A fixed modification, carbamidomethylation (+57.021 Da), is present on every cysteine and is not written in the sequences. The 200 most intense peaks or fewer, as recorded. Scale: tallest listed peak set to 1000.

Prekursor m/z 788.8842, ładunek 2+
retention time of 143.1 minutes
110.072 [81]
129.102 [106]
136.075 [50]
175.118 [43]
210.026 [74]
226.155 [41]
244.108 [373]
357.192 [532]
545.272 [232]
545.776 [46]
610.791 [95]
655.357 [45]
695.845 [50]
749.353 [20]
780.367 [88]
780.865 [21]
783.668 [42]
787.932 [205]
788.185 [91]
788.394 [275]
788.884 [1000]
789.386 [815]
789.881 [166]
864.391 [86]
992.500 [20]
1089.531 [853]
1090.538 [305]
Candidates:
- WGLMPKDESMNIR (prob. 99%)
PTMs: none
Chemical formula: C68H109N19O20S2
Taxon: Pseudomonas putida
Order not shown by the fragments: P5-K6, E8-I12
Peaks accounted for:
| m/z | ion |
|---|---|
| 175.118 | y(1) |
| 226.155 | int. PK |
| 244.108 | b(2) |
| 357.192 | b(3) |
| 545.272 | y(9)++ |
| 545.776 | y(9)++ 13C |
| 610.791 | y(10)++ |
| 695.845 | y(12)++ |
| 749.353 | y(6) |
| 780.367 | prec-NH3++ |
| 780.865 | prec-NH3++ 13C |
| 788.884 | prec++ |
| 789.386 | prec++ 13C |
| 789.881 | prec++ 13C2 |
| 864.391 | y(7) |
| 1089.531 | y(9) |
| 1090.538 | y(9) 13C |

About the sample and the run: The sample derives from Pseudomonas putida KT2440. Sample conditions: strain: PaW85 (KT2440 isogenic); material: whole cells; genotype: wild type; medium: M9 glucose + casamino acids; time: mid-log phase. Cleavage enzyme: trypsin. Spectra were acquired on LTQ Orbitrap XL.